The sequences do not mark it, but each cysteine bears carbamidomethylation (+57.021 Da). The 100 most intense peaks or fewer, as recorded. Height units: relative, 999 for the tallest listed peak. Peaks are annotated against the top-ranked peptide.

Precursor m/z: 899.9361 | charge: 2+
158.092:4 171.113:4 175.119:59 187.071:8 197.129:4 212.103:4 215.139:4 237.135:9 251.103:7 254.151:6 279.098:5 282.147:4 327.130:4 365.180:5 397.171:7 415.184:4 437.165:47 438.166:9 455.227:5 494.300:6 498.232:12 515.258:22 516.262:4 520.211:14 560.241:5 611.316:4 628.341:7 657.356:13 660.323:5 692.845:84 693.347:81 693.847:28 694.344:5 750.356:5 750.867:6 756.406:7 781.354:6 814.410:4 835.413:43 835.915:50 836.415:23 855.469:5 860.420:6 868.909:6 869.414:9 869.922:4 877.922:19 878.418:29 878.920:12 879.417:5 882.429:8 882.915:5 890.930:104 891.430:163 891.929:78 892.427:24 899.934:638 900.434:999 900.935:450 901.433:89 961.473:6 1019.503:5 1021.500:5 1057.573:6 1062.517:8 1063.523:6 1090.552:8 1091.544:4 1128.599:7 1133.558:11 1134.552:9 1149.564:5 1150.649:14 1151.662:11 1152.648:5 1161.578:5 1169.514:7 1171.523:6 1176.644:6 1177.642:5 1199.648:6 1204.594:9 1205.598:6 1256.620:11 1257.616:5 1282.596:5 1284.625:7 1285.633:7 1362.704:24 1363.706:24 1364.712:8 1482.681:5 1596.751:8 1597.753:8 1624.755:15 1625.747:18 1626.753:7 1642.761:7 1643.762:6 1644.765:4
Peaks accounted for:
| m/z | ion |
|---|---|
| 175.119 | y1 |
| 515.258 | y5 |
| 628.341 | y6 |
| 756.406 | y7 |
| 855.469 | y8 |
| 1057.573 | y10 |
| 1128.599 | y11 |
| 1199.648 | y12 |
| 1362.704 | y13 |
| 750.356 | y14^2 |
| 835.413 | y16^2 |
| 187.071 | b2 |
| 437.165 | b4 |
| 1171.523 | b11 |
| 1284.625 | b12 |
| 1624.755 | b16 |
| 158.092 | y1-NH3 |
| 498.232 | y5-NH3 |
| 611.316 | y6-NH3 |
| 1482.681 | y14-NH3 |
| 282.147 | b3-H2O |
| 1256.620 | a12 |
| 1596.751 | a16 |
| 890.930 | prec-H2O^2 |
| 891.430 | prec-NH3^2 |
| 899.934 | prec^2 |
| 171.113 | int GI |
| 212.103 | int PGG |
| 438.166 | b4 iso1 |
| 516.262 | y5 iso1 |
| 835.915 | y16^2 iso1 |
| 836.415 | y16^2 iso2 |
| 891.929 | prec-NH3^2 iso1 |
| 892.427 | prec-NH3^2 iso2 |
| 900.434 | prec^2 iso1 |
| 900.935 | prec^2 iso2 |
| 901.433 | prec^2 iso3 |
| 1257.616 | a12 iso1 |
| 1285.633 | b12 iso1 |
| 1363.706 | y13 iso1 |
| 1364.712 | y13 iso2 |
| 1597.753 | a16 iso1 |
| 1625.747 | b16 iso1 |
| 1626.753 | b16 iso2 |
Possible identities:
1. EGIDYAATTVQLPGGER with a sodium ion in place of a proton (+21.982 Da); the site is not settled [probable]

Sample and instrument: The protease used was trypsin. The data come from Q Exactive.